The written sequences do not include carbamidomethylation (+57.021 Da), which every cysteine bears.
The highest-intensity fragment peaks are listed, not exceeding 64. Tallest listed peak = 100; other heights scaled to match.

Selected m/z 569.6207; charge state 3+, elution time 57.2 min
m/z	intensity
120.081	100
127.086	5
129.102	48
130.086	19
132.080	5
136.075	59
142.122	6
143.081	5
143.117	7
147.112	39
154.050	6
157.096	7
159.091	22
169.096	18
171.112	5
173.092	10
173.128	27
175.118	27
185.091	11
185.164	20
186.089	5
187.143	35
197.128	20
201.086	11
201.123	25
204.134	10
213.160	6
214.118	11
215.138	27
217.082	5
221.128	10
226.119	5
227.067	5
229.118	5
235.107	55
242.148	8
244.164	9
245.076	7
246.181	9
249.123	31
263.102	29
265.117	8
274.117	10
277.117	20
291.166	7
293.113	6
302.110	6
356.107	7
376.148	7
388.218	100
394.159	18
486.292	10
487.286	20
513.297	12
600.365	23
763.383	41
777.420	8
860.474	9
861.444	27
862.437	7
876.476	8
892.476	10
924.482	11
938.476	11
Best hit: YETLQEDEVIVPSGK, probability 99%
Modifications: none | Calculated monoisotopic mass: 1705.8410 Da | Mass error: -0.5 ppm | Matched intensity: 35% | Taxon: Phaeocystis antarctica | Observed mass: 1705.840 Da
Fragment ions: {"y1-H2O": 129.102, "y1-NH3": 130.086, "Y immonium": 136.075, "y1": 147.112, "y2": 204.134, "a2": 265.117, "y3": 291.166, "b2": 293.113, "b3-H2O": 376.148, "y4": 388.218, "b3": 394.159, "y5": 487.286, "y6": 600.365, "y14-H2O++": 763.383}

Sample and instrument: Sample source (organism): Phaeocystis antarctica. The protein sample was treated with trypsin for digestion. Run on Q Exactive.